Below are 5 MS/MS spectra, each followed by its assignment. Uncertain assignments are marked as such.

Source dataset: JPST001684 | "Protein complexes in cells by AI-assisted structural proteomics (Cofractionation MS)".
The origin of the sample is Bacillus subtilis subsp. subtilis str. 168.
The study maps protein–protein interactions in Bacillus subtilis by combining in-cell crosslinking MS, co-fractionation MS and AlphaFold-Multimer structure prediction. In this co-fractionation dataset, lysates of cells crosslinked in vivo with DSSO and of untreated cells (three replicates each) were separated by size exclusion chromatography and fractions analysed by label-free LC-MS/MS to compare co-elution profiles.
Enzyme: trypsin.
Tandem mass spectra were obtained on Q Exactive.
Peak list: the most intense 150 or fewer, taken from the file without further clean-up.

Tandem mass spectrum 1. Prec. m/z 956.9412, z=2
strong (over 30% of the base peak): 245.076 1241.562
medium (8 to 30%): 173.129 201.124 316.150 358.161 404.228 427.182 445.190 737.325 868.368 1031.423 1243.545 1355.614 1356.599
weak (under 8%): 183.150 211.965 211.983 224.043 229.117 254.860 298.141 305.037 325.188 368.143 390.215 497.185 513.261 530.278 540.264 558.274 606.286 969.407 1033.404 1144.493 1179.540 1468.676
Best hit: SLDELNPIYMMSD[Methyl]SGAR
Estimated probability: 0.75
Also possible: SLDELNPIYMMSDSGAR[Methyl] (0.15)
Peak annotations for the leading candidate: 390.215 -> y4; 606.286 -> y6; 737.325 -> y7; 868.368 -> y8; 1031.423 -> y9; 1144.493 -> y10; 1241.562 -> y11; 1355.614 -> y12; 1468.676 -> y13; 201.124 -> b2; 316.150 -> b3; 445.190 -> b4; 558.274 -> b5; 298.141 -> b3-H2O; 427.182 -> b4-H2O; 540.264 -> b5-H2O; 173.129 -> a2; 229.117 -> internal LD; 245.076 -> internal DE; 325.188 -> internal LNP; 358.161 -> internal LDE

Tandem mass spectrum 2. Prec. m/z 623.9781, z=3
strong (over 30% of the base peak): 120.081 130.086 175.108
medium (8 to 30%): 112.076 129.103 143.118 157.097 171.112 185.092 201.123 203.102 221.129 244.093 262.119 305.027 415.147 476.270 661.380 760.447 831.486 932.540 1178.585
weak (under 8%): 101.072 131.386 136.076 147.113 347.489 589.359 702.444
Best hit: TTFNEVDMTAVMNLRK
Estimated probability: 0.90
Also possible: none in contention
Peak annotations: 147.113 -> y1; 661.380 -> y5; 760.447 -> y6; 831.486 -> y7; 932.540 -> y8; 1178.585 -> y10; 203.102 -> b2; 129.103 -> y1-H2O; 130.086 -> y1-NH3; 185.092 -> b2-H2O; 175.108 -> a2; 143.118 -> internal AV-CO; 171.112 -> internal AV; 244.093 -> internal NE; 262.119 -> internal FN; 120.081 -> Imm-F

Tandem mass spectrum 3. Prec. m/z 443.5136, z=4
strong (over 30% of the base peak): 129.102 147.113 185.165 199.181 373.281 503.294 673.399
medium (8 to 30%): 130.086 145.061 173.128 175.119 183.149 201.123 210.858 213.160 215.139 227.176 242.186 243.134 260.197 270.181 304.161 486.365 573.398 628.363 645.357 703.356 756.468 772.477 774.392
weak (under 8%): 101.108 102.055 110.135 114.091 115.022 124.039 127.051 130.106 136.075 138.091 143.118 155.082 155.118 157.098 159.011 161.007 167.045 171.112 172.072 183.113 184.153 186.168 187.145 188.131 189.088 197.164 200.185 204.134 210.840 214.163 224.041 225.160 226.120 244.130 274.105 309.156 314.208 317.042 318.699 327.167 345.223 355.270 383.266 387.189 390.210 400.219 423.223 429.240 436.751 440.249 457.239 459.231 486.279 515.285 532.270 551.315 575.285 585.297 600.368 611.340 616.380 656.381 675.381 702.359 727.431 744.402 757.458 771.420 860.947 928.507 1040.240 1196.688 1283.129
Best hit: KLSEGIKN[Deamidated]GVGNSILIK
Estimated probability: 0.85
Also possible: none in contention
Peak annotations: 147.113 -> y1; 260.197 -> y2; 373.281 -> y3; 187.145 -> y3++; 486.365 -> y4; 573.398 -> y5; 242.186 -> b2; 515.285 -> b5; 628.363 -> b6; 756.468 -> b7; 928.507 -> b9; 400.219 -> b12+++; 129.102 -> y1-H2O; 130.086 -> y1-NH3; 355.270 -> y3-H2O; 727.431 -> y7-NH3; 225.160 -> b2-NH3; 440.249 -> b4-H2O; 611.340 -> b6-NH3; 101.108 -> a1; 600.368 -> a6; 274.105 -> internal SEG; 314.208 -> internal SIL; 387.189 -> internal LSEG; 102.055 -> Imm-E; 130.106 -> y1-H2O isotope

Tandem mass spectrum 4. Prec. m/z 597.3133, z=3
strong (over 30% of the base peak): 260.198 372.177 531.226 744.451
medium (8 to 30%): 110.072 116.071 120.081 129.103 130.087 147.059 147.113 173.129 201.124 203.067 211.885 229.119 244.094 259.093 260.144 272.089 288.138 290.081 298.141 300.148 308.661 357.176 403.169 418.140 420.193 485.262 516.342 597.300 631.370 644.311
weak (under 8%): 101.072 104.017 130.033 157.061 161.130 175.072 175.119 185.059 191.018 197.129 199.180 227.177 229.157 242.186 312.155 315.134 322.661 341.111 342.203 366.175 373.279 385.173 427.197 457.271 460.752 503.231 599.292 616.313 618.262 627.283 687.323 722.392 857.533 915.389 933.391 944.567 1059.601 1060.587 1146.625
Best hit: IC[+71.0371]DQISDSILDE[+14.0157]ILK
Estimated probability: 0.40
Also possible: none in contention
Peak annotations: 147.113 -> y1; 260.198 -> y2; 373.279 -> y3; 516.342 -> y4; 631.370 -> y5; 744.451 -> y6; 857.533 -> y7; 944.567 -> y8; 1059.601 -> y9; 1146.625 -> y10; 288.138 -> b2; 403.169 -> b3; 531.226 -> b4; 644.311 -> b5; 933.391 -> b8; 129.103 -> y1-H2O; 130.087 -> y1-NH3; 242.186 -> y2-H2O; 627.283 -> b5-NH3; 915.389 -> b8-H2O; 260.144 -> a2; 503.231 -> a4; 616.313 -> a5; 173.129 -> internal IS-CO; 175.072 -> internal SD-CO; 199.180 -> internal IL-CO; 201.124 -> internal IS; 203.067 -> internal SD; 227.177 -> internal IL; 229.119 -> internal LD; 244.094 -> internal DQ; 259.093 -> internal DE[+14.0157]; 290.081 -> internal C[+71.0371]D; 342.203 -> internal ILD; 357.176 -> internal DQI; 372.177 -> internal LDE[+14.0157]; 418.140 -> internal C[+71.0371]DQ; 485.262 -> internal ILDE[+14.0157]; 101.072 -> Imm-Q

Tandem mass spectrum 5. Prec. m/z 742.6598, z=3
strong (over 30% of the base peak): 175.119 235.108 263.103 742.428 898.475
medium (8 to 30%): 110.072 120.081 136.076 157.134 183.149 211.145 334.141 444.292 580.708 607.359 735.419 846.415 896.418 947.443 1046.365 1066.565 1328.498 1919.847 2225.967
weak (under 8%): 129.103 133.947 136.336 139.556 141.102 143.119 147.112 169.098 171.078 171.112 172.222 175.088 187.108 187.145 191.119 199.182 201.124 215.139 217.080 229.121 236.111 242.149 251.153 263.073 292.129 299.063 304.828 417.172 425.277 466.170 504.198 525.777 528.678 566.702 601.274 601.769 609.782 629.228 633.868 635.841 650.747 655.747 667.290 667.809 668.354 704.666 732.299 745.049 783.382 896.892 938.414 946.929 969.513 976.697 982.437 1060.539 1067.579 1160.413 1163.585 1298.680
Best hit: DFATSELEDNPAYQYAVVR, carrying a calcium ion in place of two protons (+37.947 Da) at an undetermined site
Estimated probability: 0.90
Also possible: none in contention
Peak annotations: 175.119 -> y1; 444.292 -> y4; 607.359 -> y5; 735.419 -> y6; 898.475 -> y7; 969.513 -> y8; 1066.565 -> y9; 667.290 -> y11++; 946.929 -> y16++; 982.437 -> y17++; 263.103 -> b2; 334.141 -> b3; 1046.365 -> b9; 1160.413 -> b10; 1328.498 -> b12; 1163.585 -> y10-NH3; 938.414 -> y16-NH3++; 417.172 -> b4-H2O; 235.108 -> a2; 2225.967 -> parent; 141.102 -> internal PA-CO; 143.119 -> internal AV-CO; 169.098 -> internal PA; 171.112 -> internal AV; 217.080 -> internal SE; 292.129 -> internal YQ; 120.081 -> Imm-F; 136.076 -> Imm-Y; 236.111 -> a2 isotope